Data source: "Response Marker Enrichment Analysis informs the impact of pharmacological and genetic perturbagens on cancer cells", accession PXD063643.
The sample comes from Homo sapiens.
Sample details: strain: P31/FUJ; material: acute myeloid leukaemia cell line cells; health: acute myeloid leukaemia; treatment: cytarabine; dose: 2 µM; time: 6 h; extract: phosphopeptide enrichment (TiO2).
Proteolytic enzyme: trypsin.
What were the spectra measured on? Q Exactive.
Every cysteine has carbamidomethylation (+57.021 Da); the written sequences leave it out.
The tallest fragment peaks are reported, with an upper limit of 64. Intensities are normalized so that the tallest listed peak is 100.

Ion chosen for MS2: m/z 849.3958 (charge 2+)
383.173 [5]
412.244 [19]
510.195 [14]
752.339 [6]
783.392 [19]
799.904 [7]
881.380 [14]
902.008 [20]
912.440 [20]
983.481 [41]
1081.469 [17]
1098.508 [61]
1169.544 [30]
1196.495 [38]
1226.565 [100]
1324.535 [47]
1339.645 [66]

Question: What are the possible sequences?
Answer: IFLGADAEEEIGT(+79.97)PR (0.99)

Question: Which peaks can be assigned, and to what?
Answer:
m/z 752.34: y6
m/z 783.39: y7-H3PO4
m/z 881.38: y7
m/z 912.44: y8-H3PO4
m/z 983.48: y9-H3PO4
m/z 1081.47: y9
m/z 1098.51: y10-H3PO4
m/z 1169.54: y11-H3PO4
m/z 1196.50: y10
m/z 1226.57: y12-H3PO4
m/z 1324.54: y12
m/z 1339.65: y13-H3PO4

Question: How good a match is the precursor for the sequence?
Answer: That is an error of +3.6 ppm, since the calculated m/z is 849.3927.